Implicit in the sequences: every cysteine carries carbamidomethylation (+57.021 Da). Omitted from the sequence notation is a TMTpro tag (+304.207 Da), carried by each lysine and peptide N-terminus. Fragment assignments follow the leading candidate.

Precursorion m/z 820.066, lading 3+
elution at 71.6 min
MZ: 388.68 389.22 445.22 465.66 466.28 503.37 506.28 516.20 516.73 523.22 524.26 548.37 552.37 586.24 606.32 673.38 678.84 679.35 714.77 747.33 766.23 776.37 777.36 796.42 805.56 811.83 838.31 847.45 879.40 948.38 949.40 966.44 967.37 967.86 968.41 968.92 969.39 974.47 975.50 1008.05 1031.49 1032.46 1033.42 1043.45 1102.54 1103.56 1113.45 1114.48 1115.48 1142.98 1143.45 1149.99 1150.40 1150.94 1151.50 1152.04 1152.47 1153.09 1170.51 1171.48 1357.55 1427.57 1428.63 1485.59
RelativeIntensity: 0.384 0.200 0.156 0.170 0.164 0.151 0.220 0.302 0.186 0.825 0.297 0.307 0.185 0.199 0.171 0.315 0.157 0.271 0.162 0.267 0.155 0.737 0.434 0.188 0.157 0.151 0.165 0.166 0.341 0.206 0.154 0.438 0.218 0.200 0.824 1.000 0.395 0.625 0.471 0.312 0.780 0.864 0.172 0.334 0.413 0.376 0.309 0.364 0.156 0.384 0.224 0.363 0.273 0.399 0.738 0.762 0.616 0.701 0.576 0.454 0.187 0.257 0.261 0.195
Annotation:
y4: 445.22
y6: 679.35
y7: 776.37
y7²⁺: 388.68
y9: 974.47
y10: 1031.49
y10²⁺: 516.20
y11: 1102.54
y13²⁺: 673.38
y14²⁺: 747.33
b3: 606.32
b4: 766.23
b5: 879.40
b6: 966.44
b7: 1113.45
b8: 1170.51
b9²⁺: 678.84
b10: 1427.57
b10²⁺: 714.77
b17²⁺: 1043.45
b19²⁺: 1142.98
b6-H2O: 948.38
y7 iso1: 777.36
b6-H2O iso1: 949.40
b6 iso1: 967.37
y9 iso1: 975.50
b8 iso1: 1171.48
b10 iso1: 1428.63
Candidate sequences: {"GEDCLSFGWAGPTPPHAAQR": "almost certain, 99%"}
Molecular formula: C102[13C]7H161N29[15N]2O32S; Bonds covered: 14 of 19; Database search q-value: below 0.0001; Taxon: Streptomyces formicae; Stretches of unproven order: G1-D3, P12-T13, P15-H16, A18-Q19

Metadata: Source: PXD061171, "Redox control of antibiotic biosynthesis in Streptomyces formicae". The sample derives from Streptomyces formicae. Sample details: material: whole-cell biomass; medium: SFM agar; time: 5 days growth. Digested with trypsin. Fragmentation was carried out by CID, with Orbitrap Eclipse as the instrument. Fragment masses are of low resolution, good to about 0.5 m/z.